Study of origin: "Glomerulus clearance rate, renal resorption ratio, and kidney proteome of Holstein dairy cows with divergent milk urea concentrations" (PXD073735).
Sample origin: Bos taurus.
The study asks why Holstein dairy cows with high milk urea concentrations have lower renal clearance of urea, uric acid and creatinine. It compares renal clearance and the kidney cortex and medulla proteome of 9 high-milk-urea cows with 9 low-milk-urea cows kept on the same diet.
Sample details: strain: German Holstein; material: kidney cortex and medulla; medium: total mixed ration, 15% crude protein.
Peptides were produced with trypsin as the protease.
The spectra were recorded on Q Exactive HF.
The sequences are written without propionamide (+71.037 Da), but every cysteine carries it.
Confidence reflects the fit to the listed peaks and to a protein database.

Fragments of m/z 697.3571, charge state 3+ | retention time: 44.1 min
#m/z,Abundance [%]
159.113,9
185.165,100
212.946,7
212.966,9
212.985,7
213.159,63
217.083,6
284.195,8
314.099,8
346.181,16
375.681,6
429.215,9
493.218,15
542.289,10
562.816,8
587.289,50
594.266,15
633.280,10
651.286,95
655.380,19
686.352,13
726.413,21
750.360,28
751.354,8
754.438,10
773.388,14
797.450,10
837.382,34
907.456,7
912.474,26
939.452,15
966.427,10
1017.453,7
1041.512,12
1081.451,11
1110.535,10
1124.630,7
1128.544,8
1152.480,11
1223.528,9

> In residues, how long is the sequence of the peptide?
It has 21 residues.

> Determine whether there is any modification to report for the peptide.
Reportable modification: yes; deamidation on N4 and oxidation on M18.

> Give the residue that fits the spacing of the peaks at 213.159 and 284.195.
Observed 71.036, residue mass 71.037, matched to alanine (A).

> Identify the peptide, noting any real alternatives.
IVAN[Deamidated]GKGILAADESVGTM[Oxidation]GNR, probable

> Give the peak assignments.
y3 = 346.181 | y4 = 493.218 | y5 = 594.266 | y6 = 651.286 | y7 = 750.360 | y7++ = 375.681 | y8 = 837.382 | y9 = 966.427 | y10 = 1081.451 | y11 = 1152.480 | y12 = 1223.528 | y19++ = 939.452 | b2 = 213.159 | b3 = 284.195 | b8 = 754.438 | b12 = 1124.630 | b12++ = 562.816 | y6-CH4SO = 587.289 | y6-H2O = 633.280 | y7-CH4SO = 686.352 | y8-CH4SO = 773.388 | y10-CH4SO = 1017.453 | y19-CH4SO++ = 907.456 | a2 = 185.165 | internal ES = 217.083

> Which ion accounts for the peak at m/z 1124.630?
The m/z 1124.630 peak is b12, meaning the first 12 residues (IVANGKGILAAD), charge 1+.

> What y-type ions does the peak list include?
y3, y4, y5, y6, y7, y8, y9, y10, y11, y12 and y19.